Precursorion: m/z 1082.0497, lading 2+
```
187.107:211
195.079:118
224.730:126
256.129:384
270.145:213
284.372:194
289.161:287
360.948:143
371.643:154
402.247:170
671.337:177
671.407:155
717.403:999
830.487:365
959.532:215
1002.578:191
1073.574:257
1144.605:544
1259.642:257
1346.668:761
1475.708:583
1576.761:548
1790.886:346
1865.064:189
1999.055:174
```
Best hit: SVSVTLTESDANELPAFIGGR (confidence 0.99)
Mods: none
Precursor mass error: -0.3 ppm
Intensity explained: 76%
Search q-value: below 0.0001
Source protein: Hydrolase, haloacid dehalogenase-like family (CT1315, Q8KCU5)
Location: 1022-1042
Measured neutral mass: 2162.085 Da
Residues the ladder does not order: S1-V2, S3-V4, T5-L6, P15-F17, G19-R21
Peak assignments: 187.107 b2, 256.129 b3-H2O, 289.161 y3, 402.247 y4, 717.403 y7, 830.487 y8, 959.532 y9, 1073.574 y10, 1144.605 y11, 1259.642 y12, 1346.668 y13, 1475.708 y14, 1576.761 y15, 1790.886 y17

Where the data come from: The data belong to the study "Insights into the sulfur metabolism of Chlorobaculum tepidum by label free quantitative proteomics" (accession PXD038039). organism=Chlorobaculum tepidum TLS. Experimental condition: material: whole cell lysate; time: 40 hours post incubation. The digestion used trypsin. The data were collected using HCD fragmentation.